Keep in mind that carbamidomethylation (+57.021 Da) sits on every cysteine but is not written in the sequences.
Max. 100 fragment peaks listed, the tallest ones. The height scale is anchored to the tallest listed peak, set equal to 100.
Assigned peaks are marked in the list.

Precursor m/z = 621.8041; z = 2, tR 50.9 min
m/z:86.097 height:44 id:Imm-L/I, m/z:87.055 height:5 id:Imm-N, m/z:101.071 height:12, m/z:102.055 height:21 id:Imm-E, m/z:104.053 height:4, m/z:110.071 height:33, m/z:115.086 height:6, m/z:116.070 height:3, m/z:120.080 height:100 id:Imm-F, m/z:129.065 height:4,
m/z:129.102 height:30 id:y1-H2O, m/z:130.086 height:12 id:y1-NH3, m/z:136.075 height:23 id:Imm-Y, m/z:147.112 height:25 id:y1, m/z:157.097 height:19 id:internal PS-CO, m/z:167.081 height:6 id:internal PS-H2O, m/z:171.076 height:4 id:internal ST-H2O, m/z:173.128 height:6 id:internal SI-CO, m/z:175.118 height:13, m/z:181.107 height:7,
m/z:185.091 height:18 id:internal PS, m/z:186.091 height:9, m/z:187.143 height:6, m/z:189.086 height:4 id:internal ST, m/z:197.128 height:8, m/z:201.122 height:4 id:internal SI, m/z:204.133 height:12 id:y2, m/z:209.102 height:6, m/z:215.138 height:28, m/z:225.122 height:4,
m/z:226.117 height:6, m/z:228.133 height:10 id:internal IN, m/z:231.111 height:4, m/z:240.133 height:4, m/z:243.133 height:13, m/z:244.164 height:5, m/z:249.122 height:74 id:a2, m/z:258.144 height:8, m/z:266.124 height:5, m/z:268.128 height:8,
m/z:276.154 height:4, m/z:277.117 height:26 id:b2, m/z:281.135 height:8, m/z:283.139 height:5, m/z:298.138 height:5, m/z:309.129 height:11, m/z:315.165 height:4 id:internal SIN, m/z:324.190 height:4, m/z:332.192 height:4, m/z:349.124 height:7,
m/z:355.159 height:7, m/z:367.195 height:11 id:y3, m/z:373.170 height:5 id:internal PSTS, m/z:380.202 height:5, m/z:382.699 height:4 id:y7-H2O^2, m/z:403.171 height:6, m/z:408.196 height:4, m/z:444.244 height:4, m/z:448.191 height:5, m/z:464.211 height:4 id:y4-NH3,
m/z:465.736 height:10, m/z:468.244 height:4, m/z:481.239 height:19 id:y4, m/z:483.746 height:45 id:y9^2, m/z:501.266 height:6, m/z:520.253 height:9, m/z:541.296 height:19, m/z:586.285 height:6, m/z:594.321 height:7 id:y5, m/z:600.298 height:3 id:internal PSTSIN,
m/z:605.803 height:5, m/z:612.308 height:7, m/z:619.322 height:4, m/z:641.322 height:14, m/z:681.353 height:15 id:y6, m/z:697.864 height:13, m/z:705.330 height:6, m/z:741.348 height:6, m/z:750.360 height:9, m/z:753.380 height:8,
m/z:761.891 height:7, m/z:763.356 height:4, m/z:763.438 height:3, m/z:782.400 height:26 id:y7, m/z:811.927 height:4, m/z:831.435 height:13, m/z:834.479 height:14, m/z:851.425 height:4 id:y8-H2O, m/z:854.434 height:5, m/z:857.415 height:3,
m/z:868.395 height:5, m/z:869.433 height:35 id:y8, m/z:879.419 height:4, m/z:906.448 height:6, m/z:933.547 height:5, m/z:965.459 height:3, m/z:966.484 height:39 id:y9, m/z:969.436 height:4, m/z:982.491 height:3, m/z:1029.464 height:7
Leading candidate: FEPSTSINYGK
Chance of being right: 99%
Also possible: none in contention
Chemical formula: C56H83N13O19; Mass error: +0.7 ppm; Share of listed intensity explained: 57%; Cleavages seen: 9 of 10; Source protein: Aconitate hydratase, mitochondrial (ACO2, A0A671VX76); Organism: Sparus aurata; Observed mass: 1241.594 Da; Stretches of unproven order: F1-E2

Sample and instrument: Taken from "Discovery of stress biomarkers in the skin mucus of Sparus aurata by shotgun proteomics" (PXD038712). Sampled organism(s): Sparus aurata. The sample: material: skin mucus; treatment: hypoxia. Digestion of the proteins employed trypsin. Instrument = Q Exactive.